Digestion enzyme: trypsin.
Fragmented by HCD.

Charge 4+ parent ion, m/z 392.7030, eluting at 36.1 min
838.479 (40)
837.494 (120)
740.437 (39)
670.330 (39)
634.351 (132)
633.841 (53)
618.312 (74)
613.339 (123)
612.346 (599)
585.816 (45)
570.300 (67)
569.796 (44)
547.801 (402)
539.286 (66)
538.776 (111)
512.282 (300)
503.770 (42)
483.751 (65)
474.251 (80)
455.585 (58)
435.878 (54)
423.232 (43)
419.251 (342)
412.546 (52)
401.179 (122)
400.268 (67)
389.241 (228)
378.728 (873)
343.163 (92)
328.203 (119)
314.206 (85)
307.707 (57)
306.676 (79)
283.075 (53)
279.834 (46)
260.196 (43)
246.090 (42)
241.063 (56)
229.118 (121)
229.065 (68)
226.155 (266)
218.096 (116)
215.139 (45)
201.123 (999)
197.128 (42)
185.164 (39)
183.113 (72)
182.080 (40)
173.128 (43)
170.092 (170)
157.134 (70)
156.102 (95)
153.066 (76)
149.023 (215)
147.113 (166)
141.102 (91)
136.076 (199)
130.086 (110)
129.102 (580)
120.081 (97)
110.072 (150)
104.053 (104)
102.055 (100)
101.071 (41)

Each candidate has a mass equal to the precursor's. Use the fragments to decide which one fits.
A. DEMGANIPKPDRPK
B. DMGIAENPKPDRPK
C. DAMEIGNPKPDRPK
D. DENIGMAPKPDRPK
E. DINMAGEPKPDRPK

Select E (DINMAGEPKPDRPK).

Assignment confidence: 0.99
Ion assignments: 102.06 E immonium | 104.05 M immonium | 129.10 y1-18 | 130.09 y1-17 | 147.11 y1 | 201.12 a2 | 218.10 int NM-28 | 226.16 y2-18 | 229.12 b2 | 246.09 int NM | 279.83 y7(3+) | 306.68 y5(2+) | 343.16 b3 | 400.27 y3 | 419.25 y7(2+) | 503.77 y9-17(2+) | 512.28 y9(2+) | 539.29 y10-17(2+) | 547.80 y10(2+) | 612.35 y5 | 740.44 y6 | 837.49 y7